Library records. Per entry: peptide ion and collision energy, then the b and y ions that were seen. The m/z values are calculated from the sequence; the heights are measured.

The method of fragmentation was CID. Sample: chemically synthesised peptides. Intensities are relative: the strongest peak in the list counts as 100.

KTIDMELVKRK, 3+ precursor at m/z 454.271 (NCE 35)
147.113 [1] <y1>
152.111 [1] <y2++>
172.121 [1] <b3++>
216.158 [1] <y3++>
230.150 [1] <b2>
265.692 [2] <y4++>
295.154 [1] <b5++>
303.214 [3] <y2>
322.234 [17] <y5++>
343.234 [1] <b3>
359.676 [1] <b6++>
386.756 [2] <y6++>
416.218 [2] <b7++>
431.309 [9] <y3>
452.276 [2] <y7++>
458.261 [1] <b4>
465.752 [1] <b8++>
509.789 [10] <y8++>
529.799 [1] <b9++>
530.377 [7] <y4>
566.331 [27] <y9++>
589.301 [1] <b5>
607.850 [52] <b10++>
616.855 [100] <y10++>
643.461 [4] <y5>
718.344 [4] <b6>
772.504 [1] <y6>
831.428 [1] <b7>
903.544 [1] <y7>
930.496 [1] <b8>
1018.571 [1] <y8>
1058.591 [1] <b9>

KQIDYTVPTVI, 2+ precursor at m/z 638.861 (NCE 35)
231.170 [3] <y2>
257.161 [1] <b2>
332.218 [1] <y3>
370.245 [2] <b3>
375.195 [1] <b6++>
429.271 [79] <y4>
473.256 [2] <b8++>
485.272 [2] <b4>
523.779 [5] <b9++>
528.339 [4] <y5>
573.314 [45] <b10++>
629.387 [19] <y6>
648.335 [6] <b5>
749.383 [5] <b6>
792.450 [1] <y7>
848.451 [100] <b7>
907.477 [1] <y8>
945.504 [3] <b8>
1020.561 [1] <y9>
1046.552 [7] <b9>
1145.620 [3] <b10>
1148.620 [1] <y10>

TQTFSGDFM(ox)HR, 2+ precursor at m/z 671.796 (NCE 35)
230.114 [32] <b2>
312.178 [13] <y2>
331.161 [27] <b3>
361.158 [7] <y5++>
389.669 [34] <y6++>
433.185 [21] <y7++>
459.213 [27] <y3>
478.230 [12] <b4>
557.243 [85] <y9++>
565.262 [30] <b5>
606.282 [76] <y4>
621.272 [12] <y10++>
622.283 [21] <b6>
721.309 [12] <y5>
737.310 [9] <b7>
778.330 [64] <y6>
865.362 [100] <y7>
884.378 [4] <b8>
1012.431 [52] <y8>
1031.414 [3] <b9>
1113.478 [95] <y9>
1168.473 [5] <b10>
1241.537 [1] <y10>